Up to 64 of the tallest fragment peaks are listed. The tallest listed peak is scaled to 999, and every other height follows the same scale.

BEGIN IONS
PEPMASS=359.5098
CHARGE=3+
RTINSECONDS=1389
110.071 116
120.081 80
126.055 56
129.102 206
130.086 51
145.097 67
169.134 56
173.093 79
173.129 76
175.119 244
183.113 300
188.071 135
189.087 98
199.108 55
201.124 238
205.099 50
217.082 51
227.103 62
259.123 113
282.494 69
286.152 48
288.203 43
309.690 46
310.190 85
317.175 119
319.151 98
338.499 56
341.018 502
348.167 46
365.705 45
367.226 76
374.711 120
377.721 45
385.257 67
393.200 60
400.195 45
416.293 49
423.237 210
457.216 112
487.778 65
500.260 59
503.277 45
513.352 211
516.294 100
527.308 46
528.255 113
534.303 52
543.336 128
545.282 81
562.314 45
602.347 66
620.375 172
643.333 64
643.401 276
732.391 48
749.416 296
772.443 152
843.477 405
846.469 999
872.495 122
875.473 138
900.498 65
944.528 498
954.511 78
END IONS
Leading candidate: RENGAKESW, 0.90
Modifications: none; Monoisotopic mass: 1075.5047 Da; Matched intensity: 6%; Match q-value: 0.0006; From protein: Synaptotagmin-like protein 2 (SYTL2, Q9HCH5); Position in protein: 91-99; Taxon: Homo sapiens; Observed mass: 1075.508 Da
Fragment assignments:
m/z 205.10: y1
m/z 286.15: b2
m/z 393.20: b7²⁺
m/z 400.20: b3
m/z 457.22: b4
m/z 500.26: a5
m/z 528.26: b5

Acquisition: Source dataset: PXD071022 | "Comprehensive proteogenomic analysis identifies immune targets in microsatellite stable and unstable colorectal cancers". Sample source (organism): Homo sapiens. The sample: material: primary tumor tissue (colon); clinical group: colorectal adenocarcinoma; extract: HLA class I peptides (W6/32 immunoprecipitation). The workflow contained no protease digestion step. Mass spectrometer used: Orbitrap Ascend.